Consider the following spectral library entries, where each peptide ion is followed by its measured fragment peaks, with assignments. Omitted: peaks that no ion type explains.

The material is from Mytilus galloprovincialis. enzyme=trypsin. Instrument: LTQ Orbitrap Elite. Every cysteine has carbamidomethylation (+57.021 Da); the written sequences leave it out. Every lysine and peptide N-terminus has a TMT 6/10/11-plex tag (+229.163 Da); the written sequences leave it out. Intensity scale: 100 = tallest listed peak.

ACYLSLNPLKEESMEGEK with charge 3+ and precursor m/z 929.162
230.170 100 intact tag
301.207 28 b1
376.278 18 y1
461.238 22 b2
562.339 27 y3
624.303 48 b3
691.381 25 y4
737.383 52 b4
824.413 69 b5
1038.493 23 y7
1051.540 72 b7
1167.541 50 y8
ID confidence: very high

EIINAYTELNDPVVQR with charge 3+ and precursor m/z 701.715
136.076 41 imm Y
169.133 6 PV-28 internal
175.118 10 y1
197.128 9 PV internal
230.170 7 intact tag
231.097 4 TE internal
303.176 4 y2
359.213 13 b1
444.302 6 a2
472.297 27 b2
585.380 30 b3
598.367 100 y5
699.424 56 b4
713.390 4 y6
742.465 8 a5
770.459 58 b5
827.436 14 y7
933.519 13 b6
940.517 13 y8
1016.555 6 b7-18
1163.608 6 b8
1170.602 10 y10
ID confidence: very high